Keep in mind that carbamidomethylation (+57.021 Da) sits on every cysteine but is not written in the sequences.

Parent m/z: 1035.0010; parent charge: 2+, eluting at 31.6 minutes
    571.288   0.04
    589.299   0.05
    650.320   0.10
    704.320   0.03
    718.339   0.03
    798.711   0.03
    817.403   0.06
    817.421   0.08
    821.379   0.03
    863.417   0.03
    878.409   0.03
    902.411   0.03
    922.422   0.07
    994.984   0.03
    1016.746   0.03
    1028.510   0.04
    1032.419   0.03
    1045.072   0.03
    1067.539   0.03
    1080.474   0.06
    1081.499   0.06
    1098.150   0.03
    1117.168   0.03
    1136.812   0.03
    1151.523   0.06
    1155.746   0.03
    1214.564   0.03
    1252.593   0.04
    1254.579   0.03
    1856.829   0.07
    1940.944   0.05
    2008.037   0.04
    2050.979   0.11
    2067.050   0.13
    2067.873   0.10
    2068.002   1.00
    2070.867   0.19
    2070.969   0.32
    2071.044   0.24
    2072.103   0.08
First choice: VIMSGTEVTAGTTGNPNYEK
Chance of being right: 90%
Formula: C87H141N23O33S | Intensity explained: 18% | Bond coverage: 9 of 19 | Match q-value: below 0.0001 | Neutral mass: 2067.987 Da | Residues whose order the peaks leave open: V1-I2, S4-T6, A10-T12, G14-N15, P16-K20
Peak annotations:
- b6-H2O, 571.288
- b6, 589.299
- y5, 650.320
- b7, 718.339
- b8, 817.421
- y7, 821.379
- y17++, 863.417
- y8, 922.422
- b11-H2O, 1028.510
- y11, 1151.523
- y12, 1252.593
- y18, 1856.829

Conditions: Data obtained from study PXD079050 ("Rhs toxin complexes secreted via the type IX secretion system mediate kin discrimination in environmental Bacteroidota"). Sampled organism(s): Chryseobacterium nematophagum. Sample details: material: culture supernatant (secreted proteins); time: overnight culture; extract: TCA precipitation. The proteins had been digested by trypsin. The experiment used timsTOF HT as its mass spectrometer.